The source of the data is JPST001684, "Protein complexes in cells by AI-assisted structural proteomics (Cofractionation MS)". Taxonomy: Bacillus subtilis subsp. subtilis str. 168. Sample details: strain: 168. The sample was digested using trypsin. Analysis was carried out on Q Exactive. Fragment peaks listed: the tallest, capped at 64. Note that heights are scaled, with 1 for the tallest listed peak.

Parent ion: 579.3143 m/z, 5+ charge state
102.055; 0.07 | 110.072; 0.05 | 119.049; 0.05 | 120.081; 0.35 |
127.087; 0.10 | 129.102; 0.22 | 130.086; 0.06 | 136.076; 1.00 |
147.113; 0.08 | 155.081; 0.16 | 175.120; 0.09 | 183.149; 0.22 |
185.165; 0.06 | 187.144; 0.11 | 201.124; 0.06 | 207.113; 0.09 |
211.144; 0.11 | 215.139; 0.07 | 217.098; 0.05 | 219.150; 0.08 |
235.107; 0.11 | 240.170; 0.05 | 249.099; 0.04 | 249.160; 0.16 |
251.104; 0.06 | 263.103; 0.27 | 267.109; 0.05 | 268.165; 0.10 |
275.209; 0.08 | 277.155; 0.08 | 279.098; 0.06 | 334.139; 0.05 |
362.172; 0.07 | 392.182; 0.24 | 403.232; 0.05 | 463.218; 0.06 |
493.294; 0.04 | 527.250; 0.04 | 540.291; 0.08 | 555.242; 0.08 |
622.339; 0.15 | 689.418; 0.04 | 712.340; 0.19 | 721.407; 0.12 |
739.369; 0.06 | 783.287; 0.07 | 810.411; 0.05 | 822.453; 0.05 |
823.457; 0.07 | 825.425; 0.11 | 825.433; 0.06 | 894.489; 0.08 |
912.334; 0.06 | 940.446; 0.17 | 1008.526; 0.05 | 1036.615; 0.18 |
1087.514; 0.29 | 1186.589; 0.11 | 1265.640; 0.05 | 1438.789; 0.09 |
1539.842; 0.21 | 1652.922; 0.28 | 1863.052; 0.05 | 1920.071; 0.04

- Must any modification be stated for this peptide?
  No, there is none to report.

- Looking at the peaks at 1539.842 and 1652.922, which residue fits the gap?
  A residue mass of 113.084, that of leucine or isoleucine (L/I), matches the observed gap of 113.080.

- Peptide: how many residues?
  Residues: 26.

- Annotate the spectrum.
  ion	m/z
imm. E	102.06
imm. H	110.07
y1-H2O	129.10
y1-NH3	130.09
imm. Y	136.08
y1	147.11
a2	249.16
int(GPI)	268.17
y2	275.21
b2	277.16
b3	392.18
int(DYLA)	463.22
a4	527.25
b4	555.24
y6	689.42
b6	739.37
b7	810.41
y9	1036.62
y13	1438.79
y14	1539.84
y15	1652.92
y17	1863.05
y18	1920.07

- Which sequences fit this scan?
  #1 YIDYLAAYGPIITGHAHPHITEAIKK - 99%

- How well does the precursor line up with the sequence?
  Compared with the calculated m/z (579.3140), the error amounts to +0.6 ppm.

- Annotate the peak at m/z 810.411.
  The ion b7 gives the peak at m/z 810.411; it corresponds to the first 7 residues (YIDYLAA), charge 1+.